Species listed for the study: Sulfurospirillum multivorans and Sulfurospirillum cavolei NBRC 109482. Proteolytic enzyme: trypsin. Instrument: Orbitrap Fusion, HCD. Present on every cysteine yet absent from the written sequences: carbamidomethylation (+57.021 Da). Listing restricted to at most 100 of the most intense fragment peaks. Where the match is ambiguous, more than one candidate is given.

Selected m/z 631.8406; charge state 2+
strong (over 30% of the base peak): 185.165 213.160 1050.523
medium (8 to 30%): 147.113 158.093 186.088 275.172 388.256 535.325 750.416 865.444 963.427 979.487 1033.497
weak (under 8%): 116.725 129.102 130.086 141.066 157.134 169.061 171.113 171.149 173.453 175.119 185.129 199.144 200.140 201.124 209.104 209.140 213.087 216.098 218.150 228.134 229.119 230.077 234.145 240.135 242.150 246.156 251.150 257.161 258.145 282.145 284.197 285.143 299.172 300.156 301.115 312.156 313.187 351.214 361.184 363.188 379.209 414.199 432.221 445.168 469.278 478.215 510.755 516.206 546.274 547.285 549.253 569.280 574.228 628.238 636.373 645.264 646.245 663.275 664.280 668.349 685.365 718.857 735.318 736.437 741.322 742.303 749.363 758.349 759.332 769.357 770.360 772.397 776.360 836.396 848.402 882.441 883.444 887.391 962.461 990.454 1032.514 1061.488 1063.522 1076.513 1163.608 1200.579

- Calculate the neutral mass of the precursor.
  Computed: 1261.667 Da. Method: (m/z − 1.00728) × 2.

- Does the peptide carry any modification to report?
  None to report.

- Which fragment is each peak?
    185.17 a2
  1050.52 y9
  213.16 b2
  979.49 y8
  865.44 y7
  388.26 y3
  750.42 y6
  147.11 y1
  535.33 y4
  1033.50 y9-NH3
  275.17 y2
  129.10 y1-H2O
  258.15 y2-NH3
  636.37 y5
  284.20 b3
  257.16 y2-H2O
  130.09 y1-NH3
  157.13 int. IA-CO
  185.13 int. IA
  1163.61 y10
  962.46 y8-NH3
  242.15 int. LQ
  1032.51 y9-H2O
  301.12 int. AND
  216.10 int. NT
  230.08 int. ND
  445.17 int. NDNT

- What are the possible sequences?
  * VIANDNTFLQK	99%
Looks chimeric with: NALDLADADESK/2 at m/z 631.30, with b2 186.09, y2 234.15, b3 299.17, y3 363.19, b4 414.20, y4 478.22, y5 549.25, y6 664.28, y7 735.32, y8 848.40, y9 963.43, y10 1076.51